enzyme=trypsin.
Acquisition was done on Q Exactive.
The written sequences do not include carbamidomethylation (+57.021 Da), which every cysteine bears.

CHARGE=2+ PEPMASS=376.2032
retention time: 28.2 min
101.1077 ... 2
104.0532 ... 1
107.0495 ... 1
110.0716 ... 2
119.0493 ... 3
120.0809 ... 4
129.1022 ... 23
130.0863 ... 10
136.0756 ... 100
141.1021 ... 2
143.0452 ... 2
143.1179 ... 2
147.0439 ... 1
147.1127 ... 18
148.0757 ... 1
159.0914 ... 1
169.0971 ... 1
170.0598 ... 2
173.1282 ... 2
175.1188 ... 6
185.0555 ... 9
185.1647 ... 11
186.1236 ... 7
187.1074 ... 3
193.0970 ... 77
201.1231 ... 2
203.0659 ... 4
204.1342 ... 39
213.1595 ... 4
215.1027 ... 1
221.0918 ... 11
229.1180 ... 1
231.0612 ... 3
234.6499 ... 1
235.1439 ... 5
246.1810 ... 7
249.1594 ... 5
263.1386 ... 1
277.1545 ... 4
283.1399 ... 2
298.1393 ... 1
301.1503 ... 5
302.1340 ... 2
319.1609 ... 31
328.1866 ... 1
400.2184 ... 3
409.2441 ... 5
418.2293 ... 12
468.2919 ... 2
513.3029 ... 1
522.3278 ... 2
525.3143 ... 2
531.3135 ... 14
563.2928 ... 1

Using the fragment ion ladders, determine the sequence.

Precursor m/z = 376.2032, charge = 2+, neutral mass = 750.392 Da.

The y series goes from the C-terminus, and its starting value is water plus a proton (19.018):
y1 147.1127: +128.0949 = K
y2 204.1342: +57.0215 = G
y3 319.1609: +115.0267 = D
y4 418.2293: +99.0684 = V
y5 531.3135: +113.0842 = L/I
Last y ion to MH+: 220.09 = a gap, perhaps G + Y

Reading, N- to C-terminus: [220.09]LVDGK (unresolved stretches are given as masses). L stands for leucine or isoleucine, which have the same mass.

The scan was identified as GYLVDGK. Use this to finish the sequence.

- GY: calculated 220.085, observed 220.09
Calculated mass 750.391 Da; observed 750.392 Da.

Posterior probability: 0.99
Interpreted peaks: 101.1077 is imm. K | 129.1022 is y(1)-H2O | 130.0863 is y(1)-NH3 | 136.0756 is imm. Y | 147.1127 is y(1) | 185.1647 is internal LV-CO | 186.1236 is y(2)-H2O | 187.1074 is y(2)-NH3 | 193.0970 is a(2) | 204.1342 is y(2) | 213.1595 is internal LV | 215.1027 is internal VD | 221.0918 is b(2) | 249.1594 is internal YL-CO | 277.1545 is internal YL | 301.1503 is y(3)-H2O | 302.1340 is y(3)-NH3 | 319.1609 is y(3) | 328.1866 is internal LVD | 400.2184 is y(4)-H2O | 418.2293 is y(4) | 513.3029 is y(5)-H2O | 531.3135 is y(5)